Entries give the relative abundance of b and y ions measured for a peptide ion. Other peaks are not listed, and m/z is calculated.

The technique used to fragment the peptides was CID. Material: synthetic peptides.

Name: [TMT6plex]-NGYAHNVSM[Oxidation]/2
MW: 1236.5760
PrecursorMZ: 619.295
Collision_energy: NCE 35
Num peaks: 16
253.085 10 y2
344.213 1 b1
352.154 3 y3
386.701 9 b5(2+)
443.722 87 b6(2+)
466.197 5 y4
493.256 100 b7(2+)
536.772 57 b8(2+)
564.298 6 b3
603.255 9 y5
635.335 10 b4
674.293 2 y6
772.394 18 b5
886.437 9 b6
985.505 15 b7
1072.537 2 b8

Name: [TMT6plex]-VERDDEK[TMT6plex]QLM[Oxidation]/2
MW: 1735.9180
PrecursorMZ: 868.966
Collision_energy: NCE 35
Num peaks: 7
729.409 62 b4
764.454 25 y4
786.443 100 b9(2+)
844.436 75 b5
893.496 25 y5
973.479 12 b6
1008.523 12 y6

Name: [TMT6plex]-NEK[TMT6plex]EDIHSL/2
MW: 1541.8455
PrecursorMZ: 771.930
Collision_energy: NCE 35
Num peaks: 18
344.213 3 b1
356.193 5 y3
357.177 2 y6(2+)
469.277 9 y4
473.256 5 b2
480.282 3 b4(2+)
537.795 100 b5(2+)
584.304 4 y5
594.337 21 b6(2+)
662.867 96 b7(2+)
706.383 57 b8(2+)
713.346 5 y6
830.514 2 b3
959.556 5 b4
1070.604 6 y7
1074.583 56 b5
1187.667 18 b6
1199.647 2 y8

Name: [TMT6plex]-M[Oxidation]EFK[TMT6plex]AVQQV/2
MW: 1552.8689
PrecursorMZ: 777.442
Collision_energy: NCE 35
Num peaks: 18
246.145 3 y2
374.203 5 y3
377.206 8 b1
505.791 8 b4(2+)
506.248 25 b2
541.309 25 b5(2+)
589.343 8 y8(2+)
590.844 39 b6(2+)
653.317 8 b3
654.873 77 b7(2+)
718.902 100 b8(2+)
901.567 16 y6
1010.575 6 b4
1048.635 40 y7
1081.612 9 b5
1177.678 19 y8
1180.680 26 b6
1308.739 9 b7

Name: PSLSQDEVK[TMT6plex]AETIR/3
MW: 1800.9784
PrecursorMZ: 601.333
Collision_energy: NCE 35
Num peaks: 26
175.119 2 y1
185.092 3 b2
288.203 1 y2
298.176 3 b3
385.208 3 b4
389.251 6 y3
473.798 15 y6(2+)
513.267 4 b5
518.293 3 y4
523.332 14 y7(2+)
587.853 22 y8(2+)
589.330 14 y5
607.335 2 b9(2+)
628.294 5 b6
642.854 3 b10(2+)
645.367 34 y9(2+)
707.375 5 b11(2+)
709.396 30 y10(2+)
752.912 100 y11(2+)
757.336 3 b7
757.899 4 b12(2+)
809.454 80 y12(2+)
814.441 2 b13(2+)
852.970 64 y13(2+)
856.405 2 b8
1045.657 3 y7

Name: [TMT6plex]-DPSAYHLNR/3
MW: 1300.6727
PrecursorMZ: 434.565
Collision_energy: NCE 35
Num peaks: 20
175.119 26 y1
201.627 3 y3(2+)
270.156 32 y4(2+)
289.162 14 y2
345.197 61 b1
351.688 17 y5(2+)
387.206 84 y6(2+)
402.246 61 y3
442.250 4 b2
450.724 17 b6(2+)
479.249 100 y8(2+)
507.266 49 b7(2+)
529.282 13 b3
539.305 45 y4
564.288 14 b8(2+)
600.319 34 b4
702.368 9 y5
763.382 30 b5
773.405 10 y6
860.437 1 y7

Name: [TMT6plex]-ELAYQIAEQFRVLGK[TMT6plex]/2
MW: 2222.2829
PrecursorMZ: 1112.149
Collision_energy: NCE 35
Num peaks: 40
359.213 30 b1
376.276 28 y1
433.297 17 y2
472.297 38 b2
538.843 6 y7(2+)
543.334 48 b3
546.381 15 y3
603.364 4 y8(2+)
638.882 4 y9(2+)
645.450 25 y4
695.424 8 y10(2+)
706.397 56 b4
759.454 10 y11(2+)
789.927 34 b11(2+)
801.551 24 y5
834.456 96 b5
839.462 17 b12(2+)
840.985 18 y12(2+)
876.504 13 y13(2+)
896.004 17 b13(2+)
924.514 34 b14(2+)
933.046 100 y14(2+)
947.540 80 b6
948.619 44 y6
1018.577 41 b7
1076.678 62 y7
1147.620 34 b8
1205.720 32 y8
1275.678 15 b9
1276.757 69 y9
1389.842 38 y10
1422.747 8 b10
1517.900 24 y11
1578.848 18 b11
1677.916 7 b12
1680.964 27 y12
1752.001 24 y13
1791.000 13 b13
1848.022 15 b14
1865.085 18 y14

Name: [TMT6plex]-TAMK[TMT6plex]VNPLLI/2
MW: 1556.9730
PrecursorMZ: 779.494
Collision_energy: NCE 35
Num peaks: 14
331.218 1 b1
455.323 3 y4
495.315 5 b5(2+)
533.295 1 b3
552.336 26 b6(2+)
600.862 15 b7(2+)
657.404 100 b8(2+)
713.946 87 b9(2+)
890.553 2 b4
989.622 5 b5
1025.692 1 y7
1103.665 10 b6
1156.733 2 y8
1227.770 1 y9

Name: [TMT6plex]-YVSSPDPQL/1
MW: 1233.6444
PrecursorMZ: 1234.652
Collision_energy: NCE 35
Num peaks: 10
357.213 1 y3
393.234 8 b1
492.302 15 b2
569.293 4 y5
579.334 13 b3
656.325 2 y6
666.366 28 b4
842.425 4 y8
878.446 100 b6
1103.557 16 b8

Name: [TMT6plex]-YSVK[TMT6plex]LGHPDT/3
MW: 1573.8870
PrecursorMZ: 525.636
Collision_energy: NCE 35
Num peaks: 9
235.092 2 y2
332.145 27 y3
393.234 1 b1
469.204 12 y4
480.266 3 b2
498.787 2 y7(2+)
553.852 27 b6(2+)
622.382 100 b7(2+)
728.422 1 b9(2+)

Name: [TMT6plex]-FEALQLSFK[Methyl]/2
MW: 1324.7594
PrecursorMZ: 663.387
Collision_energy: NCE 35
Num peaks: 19
308.197 27 y2
318.689 4 y5(2+)
375.231 2 y6(2+)
377.239 29 b1
395.229 34 y3
410.750 2 y7(2+)
475.271 5 y8(2+)
506.281 47 b2
508.313 31 y4
577.318 74 b3
636.372 24 y5
690.402 62 b4
749.456 16 y6
818.461 100 b5
820.493 48 y7
931.545 46 b6
949.535 36 y8
1018.577 42 b7
1165.646 5 b8

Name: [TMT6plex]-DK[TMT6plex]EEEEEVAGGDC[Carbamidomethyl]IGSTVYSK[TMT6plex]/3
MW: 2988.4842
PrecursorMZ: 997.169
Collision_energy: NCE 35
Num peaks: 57
313.689 3 y3(2+)
345.197 8 b1
376.276 13 y1
416.252 4 b3(2+)
457.263 4 y6(2+)
463.308 26 y2
480.774 6 b4(2+)
542.316 3 y8(2+)
545.295 15 b5(2+)
609.816 25 b6(2+)
622.331 3 y9(2+)
626.371 69 y3
674.338 60 b7(2+)
708.356 6 y11(2+)
723.872 82 b8(2+)
725.440 34 y4
736.866 5 y12(2+)
759.390 69 b9(2+)
772.385 3 y13(2+)
787.901 34 b10(2+)
816.412 20 b11(2+)
821.919 5 y14(2+)
826.487 30 y5
831.498 7 b3
873.925 100 b12(2+)
886.440 4 y15(2+)
913.519 21 y6
950.962 9 y16(2+)
953.941 58 b13(2+)
960.540 34 b4
970.541 97 y7
1010.483 31 b14(2+)
1015.483 4 y17(2+)
1038.993 24 b15(2+)
1082.509 15 b16(2+)
1083.625 26 y8
1089.583 3 b5
1133.033 23 b17(2+)
1144.526 2 y19(2+)
1182.568 31 b18(2+)
1218.625 5 b6
1243.655 26 y9
1264.099 28 b19(2+)
1307.615 19 b20(2+)
1323.154 22 y20(2+)
1347.668 12 b7
1358.682 8 y10
1415.704 22 y11
1446.736 18 b8
1472.725 26 y12
1517.774 21 b9
1543.762 15 y13
1574.795 8 b10
1631.816 5 b11
1642.831 6 y14
1746.843 8 b12
1771.873 1 y15

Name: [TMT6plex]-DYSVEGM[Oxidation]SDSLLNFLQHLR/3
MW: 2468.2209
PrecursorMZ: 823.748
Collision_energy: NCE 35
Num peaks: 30
288.203 15 y2
345.197 8 b1
407.240 8 y6(2+)
425.262 46 y3
464.262 15 y7(2+)
508.260 15 b2
520.804 31 y8(2+)
553.320 69 y4
595.292 31 b3
620.862 62 y10(2+)
666.405 62 y5
678.375 8 y11(2+)
694.361 85 b4
721.891 15 y12(2+)
795.409 62 y13(2+)
813.473 62 y6
880.425 31 b6
927.516 100 y7
1027.460 31 b7
1040.600 62 y8
1063.023 15 y18(2+)
1091.520 31 b17(2+)
1114.492 15 b8
1148.062 46 b18(2+)
1153.684 8 y9
1229.519 23 b9
1240.716 8 y10
1316.551 8 b10
1429.635 15 b11
1542.719 8 b12

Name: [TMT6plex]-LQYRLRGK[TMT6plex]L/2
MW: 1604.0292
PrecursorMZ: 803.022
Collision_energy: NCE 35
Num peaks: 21
343.254 18 b1
408.287 3 y5(2+)
471.313 17 b2
486.337 3 y6(2+)
489.360 31 y2
530.335 12 b6(2+)
546.381 86 y3
558.846 10 b7(2+)
567.869 12 y7(2+)
631.898 18 y8(2+)
634.376 15 b3
702.482 35 y4
737.475 100 b8(2+)
790.477 24 b4
815.566 35 y5
903.561 7 b5
971.668 7 y6
1059.662 49 b6
1116.684 10 b7
1134.731 12 y7
1262.789 8 y8